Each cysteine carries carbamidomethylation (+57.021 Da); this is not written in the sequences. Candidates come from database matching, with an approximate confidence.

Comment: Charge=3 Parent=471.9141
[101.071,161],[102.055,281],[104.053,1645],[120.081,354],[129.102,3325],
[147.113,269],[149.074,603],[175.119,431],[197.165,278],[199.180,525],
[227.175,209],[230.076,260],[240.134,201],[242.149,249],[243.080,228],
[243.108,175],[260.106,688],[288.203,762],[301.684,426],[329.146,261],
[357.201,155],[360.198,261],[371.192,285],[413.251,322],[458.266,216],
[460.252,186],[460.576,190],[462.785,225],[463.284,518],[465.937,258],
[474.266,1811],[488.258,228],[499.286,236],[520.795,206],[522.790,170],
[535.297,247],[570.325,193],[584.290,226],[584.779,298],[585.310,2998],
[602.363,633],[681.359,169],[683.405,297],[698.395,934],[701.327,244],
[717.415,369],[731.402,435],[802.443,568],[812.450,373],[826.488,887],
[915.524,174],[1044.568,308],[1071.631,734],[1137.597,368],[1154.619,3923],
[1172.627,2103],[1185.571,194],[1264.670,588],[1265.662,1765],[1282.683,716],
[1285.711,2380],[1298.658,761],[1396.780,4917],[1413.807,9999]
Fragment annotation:
y_1 175.119
y_3 360.198
y_4 488.258
y_5 585.310
y_6 698.395
y_7 826.488
y_8 2+ 463.284
y_9 2+ 520.795
y_10 1154.619
y_11 1282.683
b_2 260.106
y_10-NH3 1137.597
y_11-H2O 1264.670
y_11-NH3 1265.662
b_2-NH3 243.080
internal-NDV 329.146
immonium Q 101.071
immonium M 104.053
Peptide call: MQNDVKLPQGQR, 99%
Formula: C58H100N20O19S; Error: +0.7 ppm; Intensity explained: 31%; Bond coverage: 10 of 11; Source protein: Mitochondrial dicarboxylate carrier (SLC25A10, Q9UBX3); Position in protein: 127-138; Precursor neutral mass: 1412.720 Da

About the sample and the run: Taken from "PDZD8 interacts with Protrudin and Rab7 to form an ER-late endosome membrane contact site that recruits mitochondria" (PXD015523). The biological source of the sample is Homo sapiens. Sample conditions: strain: HCT116; material: cells; treatment: DSP crosslinking; extract: immunoprecipitation, on-bead tryptic digest. The sample was digested using trypsin. Spectra were acquired on Q Exactive Plus. Fragment m/z values are singly charged equivalents where a charge could be assigned, and as recorded otherwise.